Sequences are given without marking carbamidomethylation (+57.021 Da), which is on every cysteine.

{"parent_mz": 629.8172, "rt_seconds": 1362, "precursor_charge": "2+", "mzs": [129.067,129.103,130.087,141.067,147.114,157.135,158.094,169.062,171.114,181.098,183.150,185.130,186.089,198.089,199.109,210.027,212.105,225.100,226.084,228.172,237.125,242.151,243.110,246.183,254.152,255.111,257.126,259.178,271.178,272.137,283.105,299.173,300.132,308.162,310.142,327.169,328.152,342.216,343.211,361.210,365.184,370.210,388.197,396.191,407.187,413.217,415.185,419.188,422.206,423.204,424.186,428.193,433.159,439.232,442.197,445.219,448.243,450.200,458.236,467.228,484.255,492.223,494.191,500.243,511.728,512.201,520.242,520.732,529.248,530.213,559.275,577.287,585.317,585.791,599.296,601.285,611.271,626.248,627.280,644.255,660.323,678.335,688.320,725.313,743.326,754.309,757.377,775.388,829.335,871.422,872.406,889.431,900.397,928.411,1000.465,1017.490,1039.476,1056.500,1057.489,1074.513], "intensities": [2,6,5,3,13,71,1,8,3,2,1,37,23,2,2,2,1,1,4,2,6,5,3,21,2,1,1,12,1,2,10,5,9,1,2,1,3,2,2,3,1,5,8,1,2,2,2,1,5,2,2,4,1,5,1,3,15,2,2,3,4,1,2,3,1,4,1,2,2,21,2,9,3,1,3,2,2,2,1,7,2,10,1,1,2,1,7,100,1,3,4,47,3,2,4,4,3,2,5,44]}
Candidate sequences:
#1 ALGQNPTESDVK (99%)
Monoisotopic mass: 1257.6201 Da
Precursor error: -0.2 ppm
Explained intensity: 80%
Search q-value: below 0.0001
Protein match: Myosin-2 essential light chain isoform X1 (LOC113506308, A0A7E5WVS6)
Neutral mass: 1257.620 Da
Order not shown by the fragments: A1-L2
Annotation:
y1-H2O 129.103
y1-NH3 130.087
y1 147.114
a2 157.135
GQ-CO internal 158.094
LG internal 171.114
PT-H2O internal 181.098
b2 185.130
GQ internal 186.089
PT internal 199.109
NP internal 212.105
y2-H2O 228.172
b3 242.151
QN internal 243.110
y2 246.183
LGQ internal 299.173
GQN internal 300.132
PTE-H2O internal 310.142
PTE internal 328.152
a4 342.216
y3 361.210
b4 370.210
y7^2 388.197
LGQN internal 413.217
PTES internal 415.185
TESD internal 433.159
NPTE internal 442.197
y8^2 445.219
y4 448.243
b5-NH3 467.228
b5 484.255
y9-H2O^2 500.243
y10-NH3^2 529.248
PTESD internal 530.213
y5-H2O 559.275
y5 577.287
y11-NH3^2 585.791
y6-H2O 660.323
y6 678.335
y7-H2O 757.377
y7 775.388
y8-H2O 871.422
y8-NH3 872.406
y8 889.431
y9-NH3 1000.465
y9 1017.490
y10-H2O 1056.500
y10-NH3 1057.489
y10 1074.513

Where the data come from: The sample was obtained from Trichoplusia ni. Conditions of this sample: strain: High Five cells; material: purified recombinant human UBR4/KCMF1/CALM1 complex with copurified insect proteins; extract: HisTrap affinity and size-exclusion purification. Digestion of the proteins employed trypsin. Note that the data were acquired on Orbitrap Exploris 480 with HCD fragmentation.